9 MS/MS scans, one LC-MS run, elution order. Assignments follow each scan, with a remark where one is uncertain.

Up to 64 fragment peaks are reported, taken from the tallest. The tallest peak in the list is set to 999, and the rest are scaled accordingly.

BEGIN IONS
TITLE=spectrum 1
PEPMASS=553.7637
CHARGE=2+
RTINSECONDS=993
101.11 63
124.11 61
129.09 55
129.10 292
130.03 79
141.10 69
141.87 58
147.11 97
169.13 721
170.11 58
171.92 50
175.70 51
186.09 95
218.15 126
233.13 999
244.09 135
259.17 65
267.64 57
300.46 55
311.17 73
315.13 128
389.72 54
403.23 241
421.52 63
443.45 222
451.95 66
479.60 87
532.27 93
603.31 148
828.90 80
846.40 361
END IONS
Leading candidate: M(ox)INEAEGQAK (confidence 99%)
Monoisotopic mass: 1105.5074 Da; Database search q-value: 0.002; Observed mass: 1105.513 Da
Ions assigned:
a2+	233.13
y8+	846.40
y1-H2O+	129.10
y4+	403.23
y6+	603.31
internal NE	244.09
internal NEA	315.13
y2+	218.15
y1+	147.11
internal GQ	186.09
y5+	532.27
b3-CH4SO+	311.17

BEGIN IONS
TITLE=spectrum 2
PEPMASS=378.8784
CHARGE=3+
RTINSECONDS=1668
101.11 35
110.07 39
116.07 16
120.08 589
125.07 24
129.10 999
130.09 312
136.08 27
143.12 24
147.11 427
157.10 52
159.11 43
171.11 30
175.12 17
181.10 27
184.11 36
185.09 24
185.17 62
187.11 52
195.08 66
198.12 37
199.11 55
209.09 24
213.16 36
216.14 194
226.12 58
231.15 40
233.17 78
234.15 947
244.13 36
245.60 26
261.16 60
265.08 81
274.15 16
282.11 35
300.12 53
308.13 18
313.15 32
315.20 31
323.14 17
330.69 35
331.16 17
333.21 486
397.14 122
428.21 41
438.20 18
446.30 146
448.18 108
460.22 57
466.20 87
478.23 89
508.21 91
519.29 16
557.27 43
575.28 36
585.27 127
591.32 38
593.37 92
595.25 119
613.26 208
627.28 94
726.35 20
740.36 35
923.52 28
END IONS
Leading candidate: NPSDKFIVSK (confidence 99%)
Monoisotopic mass: 1133.6081 Da; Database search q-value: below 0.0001; Observed mass: 1133.613 Da
Ions assigned:
y1-H2O+	129.10
y2+	234.15
immonium F	120.08
y3+	333.21
y1+	147.11
y1-NH3+	130.09
y2-H2O+	216.14
y4+	446.30
b4-NH3+	397.14
y5+	593.37
internal SDKF	478.23
internal FI-CO	233.17
b2-NH3+	195.08
internal IV-CO	185.17
internal FI	261.16
internal PSD	300.12
internal VS	187.11
internal PS-CO	157.10
internal VS-CO	159.11
internal PSDK	428.21
a2+	184.11
internal IV	213.16
internal PSDKF	575.28
internal DK	244.13
immonium K	101.11
b3-NH3+	282.11
internal SDK-H2O	313.15
y3-H2O+	315.20
y8+	923.52
internal PS	185.09
internal SDK	331.16

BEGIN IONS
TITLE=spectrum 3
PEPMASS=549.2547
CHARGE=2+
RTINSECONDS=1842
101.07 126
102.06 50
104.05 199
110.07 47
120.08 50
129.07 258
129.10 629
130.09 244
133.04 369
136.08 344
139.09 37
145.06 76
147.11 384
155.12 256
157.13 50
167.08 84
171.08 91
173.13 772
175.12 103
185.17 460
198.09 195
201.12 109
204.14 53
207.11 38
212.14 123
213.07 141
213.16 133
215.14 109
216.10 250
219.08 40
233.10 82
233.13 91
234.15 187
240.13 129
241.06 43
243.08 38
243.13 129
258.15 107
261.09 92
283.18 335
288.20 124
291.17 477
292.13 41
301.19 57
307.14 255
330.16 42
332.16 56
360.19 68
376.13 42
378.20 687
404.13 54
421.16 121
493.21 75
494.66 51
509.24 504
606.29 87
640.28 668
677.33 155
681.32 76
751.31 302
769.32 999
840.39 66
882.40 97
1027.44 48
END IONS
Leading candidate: AGSIEMMSGSK (confidence 99%)
Monoisotopic mass: 1096.4893 Da; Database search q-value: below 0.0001; Observed mass: 1096.495 Da
Ions assigned:
y7+	769.32
internal SI-CO	173.13
y4+	378.20
y6+	640.28
y1-H2O+	129.10
y5+	509.24
y3+	291.17
y1+	147.11
y7-H2O+	751.31
b2+	129.07
b3+	216.10
y1-NH3+	130.09
immonium M	104.05
b3-H2O+	198.09
y2+	234.15
internal IE	243.13
internal GSI-H2O	240.13
a2+	101.07
internal IE-CO	215.14
internal SI	201.12
internal GSI	258.15
internal EM	261.09
internal EM-CO	233.10
internal GS	145.06
y4-H2O+	360.19
immonium E	102.06
internal MS	219.08
internal EM-H2O	243.08

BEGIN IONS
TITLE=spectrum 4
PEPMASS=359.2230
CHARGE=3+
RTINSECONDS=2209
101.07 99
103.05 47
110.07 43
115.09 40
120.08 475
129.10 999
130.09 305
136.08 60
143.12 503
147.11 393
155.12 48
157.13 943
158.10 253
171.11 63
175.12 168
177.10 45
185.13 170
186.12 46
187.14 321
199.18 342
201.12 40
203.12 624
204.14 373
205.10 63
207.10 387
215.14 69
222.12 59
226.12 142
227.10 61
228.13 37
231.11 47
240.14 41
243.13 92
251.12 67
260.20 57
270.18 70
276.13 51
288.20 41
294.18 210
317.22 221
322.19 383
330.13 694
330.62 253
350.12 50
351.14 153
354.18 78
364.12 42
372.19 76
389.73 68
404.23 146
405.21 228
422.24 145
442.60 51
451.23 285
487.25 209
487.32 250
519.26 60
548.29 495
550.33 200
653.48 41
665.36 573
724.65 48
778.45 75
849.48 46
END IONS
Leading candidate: ILAIDKQFK (confidence 99%)
Monoisotopic mass: 1074.6437 Da; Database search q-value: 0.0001; Observed mass: 1074.647 Da
Ions assigned:
y1-H2O+	129.10
y5+	665.36
immonium F	120.08
y1+	147.11
a2+	199.18
y1-NH3+	130.09
y3-NH3+	405.21
y2+	294.18
y4+	550.33
y3-H2O+	404.23
y3+	422.24
immonium Q	101.07
internal DKQ	372.19
y6+	778.45
y6++	389.73
internal DKQF	519.26
y7+	849.48

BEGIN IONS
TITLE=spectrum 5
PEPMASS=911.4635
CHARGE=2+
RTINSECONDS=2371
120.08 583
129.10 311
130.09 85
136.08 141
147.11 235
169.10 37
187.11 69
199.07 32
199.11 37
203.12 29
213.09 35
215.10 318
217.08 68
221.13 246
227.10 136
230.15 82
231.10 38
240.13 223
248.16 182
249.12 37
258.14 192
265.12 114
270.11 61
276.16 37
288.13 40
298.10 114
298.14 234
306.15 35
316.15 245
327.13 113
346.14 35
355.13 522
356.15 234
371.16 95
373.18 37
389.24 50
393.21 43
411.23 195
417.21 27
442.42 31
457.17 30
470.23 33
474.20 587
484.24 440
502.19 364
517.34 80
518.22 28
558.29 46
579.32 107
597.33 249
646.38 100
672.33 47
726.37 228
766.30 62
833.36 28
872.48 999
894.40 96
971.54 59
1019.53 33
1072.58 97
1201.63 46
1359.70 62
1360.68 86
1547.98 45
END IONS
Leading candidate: VDTFGTETVPEEKIEK (confidence 99%)
Monoisotopic mass: 1820.9044 Da; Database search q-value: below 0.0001; Observed mass: 1820.912 Da
Ions assigned:
y7+	872.48
immonium F	120.08
internal PEEK	484.24
b2+	215.10
y1-H2O+	129.10
internal PEEKI	597.33
b3+	316.15
y1+	147.11
b3-H2O+	298.14
internal PEE	356.15
internal PEEKIE	726.37
y2-H2O+	258.14
y5+	646.38
y9+	1072.58
y1-NH3+	130.09
y4+	517.34
a2+	187.11
y12+	1359.70
y8+	971.54
y3+	389.24
y10+	1201.63
internal TFG-H2O	288.13
y2+	276.16
internal TFG	306.15
b8-H2O+	833.36

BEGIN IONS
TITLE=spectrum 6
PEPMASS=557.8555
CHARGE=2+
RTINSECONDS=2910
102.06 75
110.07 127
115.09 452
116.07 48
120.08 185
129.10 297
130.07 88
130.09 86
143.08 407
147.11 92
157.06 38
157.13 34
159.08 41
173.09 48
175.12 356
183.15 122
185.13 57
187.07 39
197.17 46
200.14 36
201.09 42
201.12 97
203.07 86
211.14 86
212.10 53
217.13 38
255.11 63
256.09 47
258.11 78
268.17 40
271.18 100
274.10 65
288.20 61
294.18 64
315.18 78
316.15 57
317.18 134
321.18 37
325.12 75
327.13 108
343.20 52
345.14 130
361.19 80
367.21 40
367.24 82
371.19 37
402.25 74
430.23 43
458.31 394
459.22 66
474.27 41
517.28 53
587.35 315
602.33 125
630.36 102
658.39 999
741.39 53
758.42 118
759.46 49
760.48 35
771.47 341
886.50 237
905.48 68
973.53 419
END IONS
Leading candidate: KINPLGVVFK (confidence 60%)
Observed mass: 1113.696 Da
Ions assigned:
y1-H2O+	129.10
immonium F	120.08
y1+	147.11
y1-NH3+	130.09
y2+	294.18
Likely also present: AASDIAEGLIR/2 at m/z 558.31, with b2+ 143.08, y1+ 175.12, y2+ 288.20, b4+ 345.14, y4+ 458.31, y5+ 587.35, y6+ 658.39, y7+ 771.47, y8+ 886.50, y9+ 973.53

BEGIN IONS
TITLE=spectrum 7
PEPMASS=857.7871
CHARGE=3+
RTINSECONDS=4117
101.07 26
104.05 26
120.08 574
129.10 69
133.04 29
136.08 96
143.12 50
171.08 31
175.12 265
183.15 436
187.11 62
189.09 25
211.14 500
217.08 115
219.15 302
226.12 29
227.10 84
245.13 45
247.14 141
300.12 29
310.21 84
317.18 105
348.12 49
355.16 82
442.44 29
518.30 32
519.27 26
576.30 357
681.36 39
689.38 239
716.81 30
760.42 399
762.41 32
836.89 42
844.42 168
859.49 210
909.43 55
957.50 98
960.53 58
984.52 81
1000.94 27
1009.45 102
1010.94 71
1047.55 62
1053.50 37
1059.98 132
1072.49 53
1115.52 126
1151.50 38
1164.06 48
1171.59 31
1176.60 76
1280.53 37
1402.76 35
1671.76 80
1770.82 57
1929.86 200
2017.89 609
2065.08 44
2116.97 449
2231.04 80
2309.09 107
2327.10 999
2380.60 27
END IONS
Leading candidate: WKEILNTTPETSTLIYYTLER (confidence 90%)
Monoisotopic mass: 2570.3268 Da; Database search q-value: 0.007; Observed mass: 2570.339 Da
Ions assigned:
y1+	175.12
y6+	844.42
y7+	957.50
immonium Y	136.08
y5+	681.36
y4+	518.30

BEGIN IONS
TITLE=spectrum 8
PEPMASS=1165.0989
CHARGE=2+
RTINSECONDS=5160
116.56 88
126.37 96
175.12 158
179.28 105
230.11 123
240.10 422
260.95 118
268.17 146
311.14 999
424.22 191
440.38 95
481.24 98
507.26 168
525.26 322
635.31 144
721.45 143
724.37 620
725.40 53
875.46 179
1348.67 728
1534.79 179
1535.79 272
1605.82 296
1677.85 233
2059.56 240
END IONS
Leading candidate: (pyro)-QQALTQAASVTETASTVEEIIR (confidence 90%)
Monoisotopic mass: 2328.1809 Da; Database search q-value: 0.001; Observed mass: 2328.183 Da
Ions assigned:
b3+	311.14
y12+	1348.67
b7+	724.37
b2+	240.10
b5+	525.26
y15+	1605.82
y14+ isotope	1535.79
b4+	424.22
y14+	1534.79
b5-H2O+	507.26
y1+	175.12
b6-H2O+	635.31
internal TQ	230.11

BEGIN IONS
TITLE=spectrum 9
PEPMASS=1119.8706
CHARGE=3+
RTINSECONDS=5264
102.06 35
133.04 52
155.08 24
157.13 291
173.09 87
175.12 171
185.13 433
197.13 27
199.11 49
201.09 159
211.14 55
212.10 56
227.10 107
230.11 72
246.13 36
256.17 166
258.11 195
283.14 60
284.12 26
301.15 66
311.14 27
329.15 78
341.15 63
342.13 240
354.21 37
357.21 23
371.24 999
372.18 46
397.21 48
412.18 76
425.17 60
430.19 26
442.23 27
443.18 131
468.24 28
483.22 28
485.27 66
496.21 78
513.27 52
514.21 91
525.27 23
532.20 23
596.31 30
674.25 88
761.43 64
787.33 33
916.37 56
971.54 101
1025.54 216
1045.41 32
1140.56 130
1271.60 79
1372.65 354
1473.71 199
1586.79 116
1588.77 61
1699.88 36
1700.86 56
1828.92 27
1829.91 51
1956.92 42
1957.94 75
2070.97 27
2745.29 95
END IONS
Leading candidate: ALAEGATPEDTAC(cam)IEELLTTMDTYFKDPVR (confidence 99%)
Monoisotopic mass: 3356.5792 Da; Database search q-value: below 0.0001; Observed mass: 3356.590 Da
Ions assigned:
y3+	371.24
b2+	185.13
y11+	1372.65
a2+	157.13
internal PED	342.13
y8+	1025.54
y12+	1473.71
internal AEG	258.11
y1+	175.12
b3+	256.17
internal AE	201.09
internal TPED	443.18
y9+	1140.56
y13+	1586.79
internal PE	227.10
internal PEDTA	514.21
internal PEDTAC(cam)	674.25
internal AT	173.09
y10+	1271.60
internal AEGA	329.15
y16+	1957.94
internal GAT	230.11
a6+	485.27
y6+	761.43
internal GAT-H2O	212.10
b6+	513.27
immonium C(cam)	133.04
y15+ isotope	1829.91
internal TP	199.11
y3-NH3+	354.21
y14+	1699.88
immonium E	102.06
b7-H2O+	596.31
y15+	1828.92
internal PV	197.13
b5+	442.23
internal AT-H2O	155.08
internal C(cam)IEE	532.20

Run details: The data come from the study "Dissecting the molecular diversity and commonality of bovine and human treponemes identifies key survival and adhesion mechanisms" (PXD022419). Conditions of this sample: material: cell pellet. Proteins were digested with trypsin. The instrument used was Q Exactive.